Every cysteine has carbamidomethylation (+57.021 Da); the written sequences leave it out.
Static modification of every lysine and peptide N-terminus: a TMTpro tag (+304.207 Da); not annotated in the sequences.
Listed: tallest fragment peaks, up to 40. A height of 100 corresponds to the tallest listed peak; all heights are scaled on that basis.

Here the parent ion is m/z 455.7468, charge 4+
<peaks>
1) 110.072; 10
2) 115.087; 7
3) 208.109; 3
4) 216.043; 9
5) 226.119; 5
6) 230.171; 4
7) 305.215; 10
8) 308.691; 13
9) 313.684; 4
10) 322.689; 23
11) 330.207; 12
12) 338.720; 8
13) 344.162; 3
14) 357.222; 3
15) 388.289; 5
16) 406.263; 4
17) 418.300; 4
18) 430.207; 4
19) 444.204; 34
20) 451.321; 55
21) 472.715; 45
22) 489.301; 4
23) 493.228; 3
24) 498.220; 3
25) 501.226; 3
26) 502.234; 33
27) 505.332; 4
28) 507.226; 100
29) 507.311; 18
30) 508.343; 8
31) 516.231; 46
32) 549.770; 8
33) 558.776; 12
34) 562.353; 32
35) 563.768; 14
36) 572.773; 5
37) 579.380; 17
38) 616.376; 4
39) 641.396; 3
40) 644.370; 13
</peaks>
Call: TTHY[Phospho]GSLPQK
Reliability: almost certain
Formula: C66[13C]14H129N16[15N]4O25P
Calculated monoisotopic mass: 1818.9526 Da
Bond coverage: 9 of 9
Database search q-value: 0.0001
From protein: Myelin basic protein (Mbp, P04370)
Taxon: Mus musculus
Observed mass: 1818.958 Da
Order not shown by the fragments: none
Assigned peaks:
<peaks>
1) 110.072; 10 [immonium H]
2) 115.087; 7 [n/a]
3) 208.109; 3 [n/a]
4) 216.043; 9 [immonium Y(ph)]
5) 226.119; 5 [int PQ]
6) 230.171; 4 [n/a]
7) 305.215; 10 [tag ion]
8) 308.691; 13 [n/a]
9) 313.684; 4 [b3-H2O++]
10) 322.689; 23 [b3++]
11) 330.207; 12 [y3-NH3++]
12) 338.720; 8 [y3++]
13) 344.162; 3 [n/a]
14) 357.222; 3 [n/a]
15) 388.289; 5 [n/a]
16) 406.263; 4 [b1]
17) 418.300; 4 [n/a]
18) 430.207; 4 [n/a]
19) 444.204; 34 [b4++]
20) 451.321; 55 [y1]
21) 472.715; 45 [b5++]
22) 489.301; 4 [b2-H2O]
23) 493.228; 3 [n/a]
24) 498.220; 3 [n/a]
25) 501.226; 3 [n/a]
26) 502.234; 33 [n/a]
27) 505.332; 4 [n/a]
28) 507.226; 100 [b6-H2O++]
29) 507.311; 18 [b2]
30) 508.343; 8 [n/a]
31) 516.231; 46 [b6++]
32) 549.770; 8 [n/a]
33) 558.776; 12 [n/a]
34) 562.353; 32 [y2-NH3]
35) 563.768; 14 [b7-H2O++]
36) 572.773; 5 [b7++]
37) 579.380; 17 [y2]
38) 616.376; 4 [a3]
39) 641.396; 3 [n/a]
40) 644.370; 13 [b3]
</peaks>

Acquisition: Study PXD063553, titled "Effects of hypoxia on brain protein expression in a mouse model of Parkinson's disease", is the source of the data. Biological source: Mus musculus. The study tests whether chronic continuous hypoxia (11% oxygen) prevents neurodegeneration in a mouse Parkinson's disease model made by intrastriatal injection of alpha-synuclein preformed fibrils, with alpha-synuclein monomer as the control. Substantia nigra proteomes and phosphoproteomes from four groups (monomer or fibril injection, each under normoxia or hypoxia) were quantified by TMTpro multiplexing. Sample conditions: strain: C57BL/6J; material: substantia nigra; extract: phosphopeptide enrichment (Fe-NTA); method: TMTpro multiplex, Orbitrap LC-MS/MS; mixed conditions: alpha-synuclein monomer or preformed fibril injection, normoxia (21% oxygen) or hypoxia (11% oxygen). Digestion protease: trypsin. The technique used to fragment the peptides was HCD.